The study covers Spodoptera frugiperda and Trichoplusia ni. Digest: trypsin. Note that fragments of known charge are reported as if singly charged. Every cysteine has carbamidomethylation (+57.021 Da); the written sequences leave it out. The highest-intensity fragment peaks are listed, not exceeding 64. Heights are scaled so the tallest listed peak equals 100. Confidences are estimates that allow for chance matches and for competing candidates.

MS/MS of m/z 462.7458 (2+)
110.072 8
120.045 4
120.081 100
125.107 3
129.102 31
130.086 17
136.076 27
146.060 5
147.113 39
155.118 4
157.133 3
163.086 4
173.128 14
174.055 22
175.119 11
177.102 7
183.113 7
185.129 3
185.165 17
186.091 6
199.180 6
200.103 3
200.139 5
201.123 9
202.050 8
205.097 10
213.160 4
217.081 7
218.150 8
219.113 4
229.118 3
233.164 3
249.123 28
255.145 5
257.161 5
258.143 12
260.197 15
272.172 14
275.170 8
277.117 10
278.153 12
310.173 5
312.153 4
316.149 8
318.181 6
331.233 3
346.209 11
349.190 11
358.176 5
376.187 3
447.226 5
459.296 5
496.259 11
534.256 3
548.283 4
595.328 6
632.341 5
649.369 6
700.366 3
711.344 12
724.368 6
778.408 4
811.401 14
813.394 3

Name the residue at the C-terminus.
That is lysine (K).

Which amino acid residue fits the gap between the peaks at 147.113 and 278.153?
The step is 131.040; methionine (M) has residue mass 131.040 and matches it.

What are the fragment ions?
y1 (147.113) | y2 (278.153) | y3 (349.190) | y4 (496.259) | y5 (595.328) | y6 (724.368) | y7 (811.401) | b2 (201.123) | y1-H2O (129.102) | y1-NH3 (130.086) | b2-H2O (183.113) | b3-H2O (312.153) | a2 (173.128) | int(SEV) (316.149) | int(VFA) (318.181) | int(EVF-H2O) (358.176) | int(EVF) (376.187) | int(EVFA) (447.226) | imm. F (120.081)

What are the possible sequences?
LSEVFAMK
Est. probability: 99%

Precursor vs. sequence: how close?
The theoretical value, m/z 462.7466, yields a relative error of -1.7 ppm.

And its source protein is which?
Thioredoxin domain-containing protein 5 homolog (LOC118269527, A0A9R0EKH7, Spodoptera frugiperda), residues 126 to 133; it is shared, with other genes numbering 1.

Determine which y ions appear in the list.
y1, y2, y3, y4, y5, y6 and y7.

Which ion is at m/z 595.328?
The identity of the m/z 595.328 peak is y5: the last 5 residues (VFAMK), charge 1+.